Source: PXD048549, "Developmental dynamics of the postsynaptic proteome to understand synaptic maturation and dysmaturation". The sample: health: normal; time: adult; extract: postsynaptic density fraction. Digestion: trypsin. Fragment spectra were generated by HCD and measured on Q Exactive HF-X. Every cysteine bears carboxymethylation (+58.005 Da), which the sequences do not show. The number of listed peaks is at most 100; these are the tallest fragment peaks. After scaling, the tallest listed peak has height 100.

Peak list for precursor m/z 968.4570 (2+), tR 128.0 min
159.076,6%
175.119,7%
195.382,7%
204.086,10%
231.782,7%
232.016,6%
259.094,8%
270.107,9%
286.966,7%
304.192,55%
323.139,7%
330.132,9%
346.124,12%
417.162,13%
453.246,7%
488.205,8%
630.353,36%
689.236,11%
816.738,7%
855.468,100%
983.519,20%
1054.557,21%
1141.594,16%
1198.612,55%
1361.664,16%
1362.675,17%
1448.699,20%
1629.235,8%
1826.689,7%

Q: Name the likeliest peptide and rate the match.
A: {"ASEEASYGSAQPQPTSVAR": "99%"}

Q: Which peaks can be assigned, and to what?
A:
* 159.076 = b(2)+
* 175.119 = y(1)+
* 259.094 = internal EE
* 270.107 = b(3)-H2O+
* 346.124 = internal SEE
* 417.162 = b(4)+
* 488.205 = b(5)+
* 630.353 = y(6)+
* 855.468 = y(8)+
* 983.519 = y(9)+
* 1054.557 = y(10)+
* 1141.594 = y(11)+
* 1198.612 = y(12)+
* 1361.664 = y(13)+
* 1362.675 = y(13)+ M+1
* 1448.699 = y(14)+

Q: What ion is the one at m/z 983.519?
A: The ion y(9)+ gives the peak at m/z 983.519; it corresponds to the last 9 residues (QPQPTSVAR), charge 1+.

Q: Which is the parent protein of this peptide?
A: 2-oxoglutarate dehydrogenase-like, mitochondrial (OGDHL, U3FC39, Callithrix jacchus), residues 77 to 95.

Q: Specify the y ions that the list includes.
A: y1, y6, y8, y9, y10, y11, y12, y13 and y14.